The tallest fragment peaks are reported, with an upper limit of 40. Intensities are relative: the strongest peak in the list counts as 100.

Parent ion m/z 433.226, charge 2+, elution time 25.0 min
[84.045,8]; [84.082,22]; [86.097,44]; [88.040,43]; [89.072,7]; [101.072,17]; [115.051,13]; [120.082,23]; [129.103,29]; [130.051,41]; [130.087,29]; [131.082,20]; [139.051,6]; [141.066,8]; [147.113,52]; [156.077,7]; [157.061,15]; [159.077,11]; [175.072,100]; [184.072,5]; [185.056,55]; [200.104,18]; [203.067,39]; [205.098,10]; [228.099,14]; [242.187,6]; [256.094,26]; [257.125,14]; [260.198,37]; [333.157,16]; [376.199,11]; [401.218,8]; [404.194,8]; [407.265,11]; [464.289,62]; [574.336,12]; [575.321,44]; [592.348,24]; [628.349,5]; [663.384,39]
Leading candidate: DSAQGFLK [99%]
Monoisotopic mass: 864.4341 Da
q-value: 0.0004
Assignments:
[84.045,8] [imm(Q-NH3)]; [84.082,22] [imm(K-NH3)]; [86.097,44] [imm(L/I)]; [88.040,43] [a(1)]; [89.072,7] [?]; [101.072,17] [imm(Q)]; [115.051,13] [?]; [120.082,23] [imm(F)]; [129.103,29] [y(1)-H2O]; [130.051,41] [?]; [130.087,29] [y(1)-NH3]; [131.082,20] [int(SA-CO)]; [139.051,6] [?]; [141.066,8] [int(SA-H2O)]; [147.113,52] [y(1)]; [156.077,7] [?]; [157.061,15] [?]; [159.077,11] [int(SA)]; [175.072,100] [a(2)]; [184.072,5] [?]; [185.056,55] [b(2)-H2O]; [200.104,18] [int(AQ)]; [203.067,39] [b(2)]; [205.098,10] [int(GF)]; [228.099,14] [?]; [242.187,6] [y(2)-H2O]; [256.094,26] [b(3)-H2O]; [257.125,14] [int(AQG)]; [260.198,37] [y(2)]; [333.157,16] [int(QGF)]; [376.199,11] [?]; [401.218,8] [?]; [404.194,8] [int(AQGF)]; [407.265,11] [y(3)]; [464.289,62] [y(4)]; [574.336,12] [?]; [575.321,44] [y(5)-NH3]; [592.348,24] [y(5)]; [628.349,5] [?]; [663.384,39] [y(6)]

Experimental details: The analysed material came from Ursus arctos arctos. Experimental condition: material: blood plasma (EDTA); extract: 50K MWCO filter permeate. The digestion used trypsin. Peptides were fragmented with HCD and the spectra were recorded on Q Exactive HF.